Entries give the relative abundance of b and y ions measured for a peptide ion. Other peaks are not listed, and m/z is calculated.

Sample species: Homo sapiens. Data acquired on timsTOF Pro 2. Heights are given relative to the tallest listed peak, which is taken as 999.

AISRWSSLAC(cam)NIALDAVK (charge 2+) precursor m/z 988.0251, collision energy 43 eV
246.181	616	y2
317.218	791	y3
432.245	823	y4
545.329	655	y5
616.366	671	y6
701.373	288	b6
788.405	184	b7
843.493	248	y8
901.489	663	b8
972.526	887	b9
1003.524	272	y9
1246.600	999	b11
1359.684	703	b12
1361.709	192	y13
1430.721	368	b13
1547.789	320	y14
1658.832	384	b15

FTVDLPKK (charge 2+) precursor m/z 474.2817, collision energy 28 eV
249.123	198	b2
372.261	621	y3
463.219	201	b4
485.345	381	y4
576.303	360	b5
600.372	886	y5
699.440	999	y6
800.488	442	y7
801.451	253	b7

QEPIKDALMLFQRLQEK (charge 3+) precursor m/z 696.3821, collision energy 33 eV
258.108	283	b2
474.767	286	y7^2+
673.399	149	y5
711.367	451	b6
801.458	186	y6
810.451	130	y13^2+
842.466	235	b14^2+
866.993	232	y14^2+
895.488	400	b8
915.519	999	y15^2+
948.526	184	y7
971.017	197	b16^2+
1026.529	230	b9
1061.610	132	y8
1139.613	57	b10
1192.651	184	y9

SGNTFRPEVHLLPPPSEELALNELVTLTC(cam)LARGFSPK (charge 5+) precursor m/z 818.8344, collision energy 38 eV
244.166	438	y2
331.198	376	y3
478.266	243	y4
518.274	376	y9^2+
535.287	402	y5
563.275	558	b10^2+
619.817	232	b11^2+
625.340	275	y11^2+
663.321	391	b6
675.864	536	y12^2+
676.359	796	b12^2+
691.389	253	y6
724.886	261	b13^2+
725.398	525	y13^2+
762.426	243	y7
773.412	478	b14^2+
781.940	329	y14^2+
846.461	402	y15^2+
865.455	329	b16^2+
889.416	185	b8
903.483	999	y16^2+
929.976	337	b17^2+
960.025	546	y17^2+
988.485	47	b9
994.497	637	b18^2+
995.543	536	y18^2+
1035.540	159	y9
1051.039	235	b19^2+
1052.085	300	y19^2+
1086.558	576	b20^2+
1116.606	438	y20^2+
1136.588	261	y10
1143.100	203	b21^2+
1181.128	123	y21^2+
1249.672	159	y11
1264.643	315	b23^2+
1273.170	496	y23^2+
1321.185	33	b24^2+
1321.697	300	y24^2+
1350.720	358	y12
1351.712	376	b12

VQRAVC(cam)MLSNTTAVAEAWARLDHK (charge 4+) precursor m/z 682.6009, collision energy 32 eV
228.134	65	b2
277.674	110	b5^2+
284.172	174	y2
357.689	291	b6^2+
384.235	94	b3
399.199	81	y3
423.210	306	b7^2+
455.272	53	b4
463.254	179	y7^2+
479.752	488	b8^2+
498.772	9	y8^2+
512.283	70	y4
523.268	317	b9^2+
554.341	359	b5
563.294	141	y9^2+
580.289	187	b10^2+
598.812	340	y10^2+
630.813	281	b11^2+
648.346	450	y11^2+
668.384	110	y5
681.337	72	b12^2+
683.865	401	y12^2+
714.372	501	b6
716.855	52	b13^2+
734.389	285	y13^2+
739.421	73	y6
766.390	114	b14^2+
784.913	368	y14^2+
801.908	89	b15^2+
841.934	584	y15^2+
845.412	999	b7
866.429	115	b16^2+
885.450	864	y16^2+
925.500	93	y7
941.992	525	y17^2+
958.496	321	b8
996.537	41	y8
1007.512	188	y18^2+
1045.528	129	b9
1087.528	73	y19^2+
1125.580	76	y9
1159.571	151	b10
1196.617	56	y10
1222.612	48	b22^2+
1260.619	44	b11
1295.686	86	y11
1366.723	61	y12
1602.809	28	b15

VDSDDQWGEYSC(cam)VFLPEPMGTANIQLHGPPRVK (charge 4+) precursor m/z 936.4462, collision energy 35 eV
302.135	351	b3
532.189	194	b5
572.851	525	y10^2+
653.409	177	y6
660.247	254	b6
846.326	194	b7
858.472	491	y16^2+
903.348	267	b8
971.520	999	y18^2+
1028.062	150	y19^2+
1032.391	170	b9
1101.596	224	y20^2+
1195.454	204	b10
1231.146	394	y22^2+
1282.486	97	b11
1356.193	494	y24^2+
1442.516	97	b12
1487.844	217	y14
1541.585	130	b13
1688.653	30	b14

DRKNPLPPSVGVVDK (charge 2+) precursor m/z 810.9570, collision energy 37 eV
361.208	495	y3
400.230	333	b3
514.273	707	b4
517.298	487	y5
616.366	211	y6
724.410	544	b6
800.451	487	y8
821.463	999	b7
897.504	593	y9
1107.641	439	y11
1221.684	162	y12

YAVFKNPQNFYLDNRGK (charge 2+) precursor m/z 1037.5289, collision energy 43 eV
609.340	734	b5
723.382	583	b6
948.494	999	b8
1126.564	371	y9
1254.623	336	y10
1372.668	813	b11
1593.813	371	y13

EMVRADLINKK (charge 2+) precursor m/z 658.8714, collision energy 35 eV
275.208	796	y2
389.251	999	y3
615.419	622	y5
702.324	634	b6
815.408	437	b7
928.492	604	b8
1042.535	335	b9
1170.630	54	b10